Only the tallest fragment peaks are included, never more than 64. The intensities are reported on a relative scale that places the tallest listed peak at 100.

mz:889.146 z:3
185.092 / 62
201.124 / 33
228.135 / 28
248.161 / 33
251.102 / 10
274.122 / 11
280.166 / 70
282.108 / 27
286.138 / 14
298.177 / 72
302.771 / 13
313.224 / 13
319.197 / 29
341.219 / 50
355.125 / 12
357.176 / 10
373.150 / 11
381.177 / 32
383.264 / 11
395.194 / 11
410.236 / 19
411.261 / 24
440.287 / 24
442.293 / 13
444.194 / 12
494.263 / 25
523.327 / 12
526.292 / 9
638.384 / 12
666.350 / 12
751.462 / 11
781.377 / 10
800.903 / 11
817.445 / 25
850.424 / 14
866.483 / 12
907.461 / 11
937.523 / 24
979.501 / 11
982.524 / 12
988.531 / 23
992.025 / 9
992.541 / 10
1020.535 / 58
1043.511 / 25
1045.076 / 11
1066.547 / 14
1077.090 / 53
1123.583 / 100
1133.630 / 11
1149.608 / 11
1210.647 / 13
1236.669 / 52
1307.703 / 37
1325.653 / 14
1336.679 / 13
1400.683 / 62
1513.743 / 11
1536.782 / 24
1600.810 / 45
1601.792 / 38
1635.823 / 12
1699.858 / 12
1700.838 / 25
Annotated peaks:
  248.16 y2 +TK
  319.20 y3 +A
  666.35 y6 +M(+15.99)SI
  781.38 y7 +D
  1043.51 y9 +YV
  1601.79 y14
  1700.84 y15 +V
  907.46 y16^2 +I
  381.18 b4-H2O
  494.26 b5-H2O
  992.03 b19-NH3^2
Ranked matches:
1) VDPSIIGGLIVSIGDK(+58.01)YVDM(+15.99)SIATK - speculative
Precursor neutral mass: 2664.416 Da

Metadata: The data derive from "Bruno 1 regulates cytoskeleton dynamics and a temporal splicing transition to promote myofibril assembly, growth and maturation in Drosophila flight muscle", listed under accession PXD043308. This one is from Drosophila melanogaster. Sample conditions: material: flight muscle. For digestion, trypsin was used. Recorded with HCD fragmentation (instrument: Q Exactive HF).